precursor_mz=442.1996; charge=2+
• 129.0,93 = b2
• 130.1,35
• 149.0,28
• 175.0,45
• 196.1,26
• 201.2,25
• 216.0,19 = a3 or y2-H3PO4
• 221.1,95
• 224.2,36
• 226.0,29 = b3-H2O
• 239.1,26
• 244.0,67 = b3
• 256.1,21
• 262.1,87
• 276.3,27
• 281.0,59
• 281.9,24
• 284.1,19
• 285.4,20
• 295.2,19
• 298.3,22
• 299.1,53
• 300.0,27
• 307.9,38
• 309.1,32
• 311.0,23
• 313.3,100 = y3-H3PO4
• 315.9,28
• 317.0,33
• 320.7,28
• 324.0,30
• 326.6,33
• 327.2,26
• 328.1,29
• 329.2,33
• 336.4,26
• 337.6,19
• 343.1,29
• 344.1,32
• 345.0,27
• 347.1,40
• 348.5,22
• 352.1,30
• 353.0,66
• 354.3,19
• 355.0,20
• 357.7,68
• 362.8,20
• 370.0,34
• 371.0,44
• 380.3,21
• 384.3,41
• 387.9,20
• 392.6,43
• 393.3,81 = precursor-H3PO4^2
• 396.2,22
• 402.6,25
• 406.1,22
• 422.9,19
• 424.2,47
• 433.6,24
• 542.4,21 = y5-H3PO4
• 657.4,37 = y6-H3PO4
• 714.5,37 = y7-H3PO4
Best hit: AGDTKPS(ph)K (confidence 80%); or AGDT(ph)KPSK (confidence 20%)
Too few site-determining ions to place the modification firmly.
Neutral mass: 882.385 Da

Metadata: Sample: Mus musculus. Mass spectrometer: Orbitrap Fusion Lumos. Fragment tolerance: 0.5 m/z.